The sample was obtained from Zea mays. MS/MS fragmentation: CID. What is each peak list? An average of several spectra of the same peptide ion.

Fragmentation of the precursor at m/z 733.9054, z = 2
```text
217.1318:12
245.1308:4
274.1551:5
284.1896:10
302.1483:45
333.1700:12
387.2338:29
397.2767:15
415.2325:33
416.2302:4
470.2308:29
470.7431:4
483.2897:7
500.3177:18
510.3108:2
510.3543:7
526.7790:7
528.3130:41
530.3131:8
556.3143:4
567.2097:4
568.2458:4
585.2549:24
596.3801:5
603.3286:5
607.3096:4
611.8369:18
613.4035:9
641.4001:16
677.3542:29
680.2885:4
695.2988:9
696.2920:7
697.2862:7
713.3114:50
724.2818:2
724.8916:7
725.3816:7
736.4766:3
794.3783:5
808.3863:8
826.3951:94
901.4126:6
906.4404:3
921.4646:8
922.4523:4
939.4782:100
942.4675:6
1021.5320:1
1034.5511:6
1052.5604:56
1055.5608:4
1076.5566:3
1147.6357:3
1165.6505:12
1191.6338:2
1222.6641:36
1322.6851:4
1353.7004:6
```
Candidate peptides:
  IMGLLLIQDHGEK [0.99]
Formula: C65H111N17O19S; Monoisotopic mass: 1465.7963 Da; Bonds covered: 11 of 12
Annotation: 939.4782: y8+, 826.3951: y7+, 1052.5604: y9+, 713.3114: y6+, 302.1483: b3+, 528.3130: b5+, 1222.6641: y11+, 415.2325: b4+, 677.3542: y12++, 387.2338: a4+, 470.2308: y4+, 585.2549: y5+, 611.8369: y11++, 500.3177: a5+, 641.4001: b6+, 397.2767: internal GLLL, 1165.6505: y10+, 217.1318: a2+, 333.1700: y3+, 284.1896: internal GLL, 695.2988: y6-H2O+, 613.4035: a6+, 808.3863: y7-H2O+, 921.4646: y8-H2O+, 724.8916: prec-H2O++, 725.3816: prec-NH3++, 526.7790: y9++, 696.2920: y6-NH3+, 1034.5511: y9-H2O+, 1353.7004: y12+, 274.1551: a3+, 603.3286: y11-NH3++, 245.1308: b2+, 416.2302: b4+ iso1, 922.4523: y8-NH3+, 736.4766: b7-H2O+, 1147.6357: y10-H2O+, 510.3108: b5-H2O+, 1191.6338: b11+